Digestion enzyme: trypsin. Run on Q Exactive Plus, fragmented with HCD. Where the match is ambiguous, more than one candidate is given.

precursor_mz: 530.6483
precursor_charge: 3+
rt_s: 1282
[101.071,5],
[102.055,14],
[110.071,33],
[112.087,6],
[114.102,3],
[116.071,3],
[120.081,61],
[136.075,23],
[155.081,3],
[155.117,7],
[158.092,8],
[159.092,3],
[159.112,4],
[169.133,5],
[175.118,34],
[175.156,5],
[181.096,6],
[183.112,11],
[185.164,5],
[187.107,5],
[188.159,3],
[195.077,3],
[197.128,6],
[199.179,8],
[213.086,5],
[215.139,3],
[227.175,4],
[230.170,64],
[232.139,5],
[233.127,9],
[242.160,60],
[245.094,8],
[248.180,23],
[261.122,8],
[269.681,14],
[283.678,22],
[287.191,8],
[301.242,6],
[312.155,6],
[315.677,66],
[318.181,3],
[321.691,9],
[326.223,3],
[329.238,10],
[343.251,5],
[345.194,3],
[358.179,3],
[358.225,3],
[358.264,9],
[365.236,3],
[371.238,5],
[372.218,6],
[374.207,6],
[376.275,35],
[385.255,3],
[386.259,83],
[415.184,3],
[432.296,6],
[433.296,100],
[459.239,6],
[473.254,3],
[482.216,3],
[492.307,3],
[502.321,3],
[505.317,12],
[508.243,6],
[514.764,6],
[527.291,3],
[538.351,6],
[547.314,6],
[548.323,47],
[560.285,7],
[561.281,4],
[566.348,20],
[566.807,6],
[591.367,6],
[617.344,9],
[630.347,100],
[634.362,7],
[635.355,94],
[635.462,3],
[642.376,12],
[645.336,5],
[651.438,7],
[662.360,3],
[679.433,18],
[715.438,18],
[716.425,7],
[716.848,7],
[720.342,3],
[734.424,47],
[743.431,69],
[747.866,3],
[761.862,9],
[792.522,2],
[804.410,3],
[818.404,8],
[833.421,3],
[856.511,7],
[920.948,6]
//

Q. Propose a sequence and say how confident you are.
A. [+229.1629]-GVPM[+15.9949]LIVSN[+0.9840]GK[+229.1629] 0.99

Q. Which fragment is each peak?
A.
159.112 VS-CO internal
169.133 VP-CO internal
187.107 VS internal
197.128 VP internal
199.179 LI-CO internal
227.175 LI internal
230.170 cleaved tag
245.094 PM[+15.9949] internal
287.191 b1
318.181 y4++
358.179 PM[+15.9949]L internal
358.264 a2
374.207 M[+15.9949]LI internal
376.275 y1
386.259 b2
433.296 y2
548.323 y3
566.348 b4-CH4SO
617.344 y4-H2O
630.347 b4
635.355 y4
679.433 b5-CH4SO
715.438 a5
734.424 y5
743.431 b5
792.522 b6-CH4SO
856.511 b6

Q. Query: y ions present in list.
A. y1, y2, y3, y4 and y5.

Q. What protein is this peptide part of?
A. Outer membrane lipoprotein carrier protein LolA (D0Y83_04185, A0A5P6N989), residues 88 to 98 (other genes whose proteins hold it: 1).